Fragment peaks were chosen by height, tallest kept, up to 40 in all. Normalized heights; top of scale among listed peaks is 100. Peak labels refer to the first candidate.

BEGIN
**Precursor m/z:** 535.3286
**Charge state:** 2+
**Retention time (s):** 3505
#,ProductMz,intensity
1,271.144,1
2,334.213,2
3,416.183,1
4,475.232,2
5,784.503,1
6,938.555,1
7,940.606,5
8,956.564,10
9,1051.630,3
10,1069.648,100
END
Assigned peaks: [(784.503, "y7"), (940.606, "y8 +R"), (938.555, "b8"), (1069.648, "precursor")]
Peptide: ERLAIRAQL
Match confidence: 0.90
Chemical formula: C46H84N16O13
Calculated monoisotopic mass: 1068.6404 Da
Error: +2.1 ppm
Taxon: Homo sapiens
Neutral mass: 1068.643 Da
Order not fixed by the main ion series: L3-Q8

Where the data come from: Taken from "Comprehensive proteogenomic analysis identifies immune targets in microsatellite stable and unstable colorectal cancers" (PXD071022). The sample originates from Homo sapiens. The sample: material: primary tumor tissue (colon); clinical group: colorectal adenocarcinoma; extract: HLA class I peptides (W6/32 immunoprecipitation). Protease digestion: not performed. Source instrument: Orbitrap Ascend.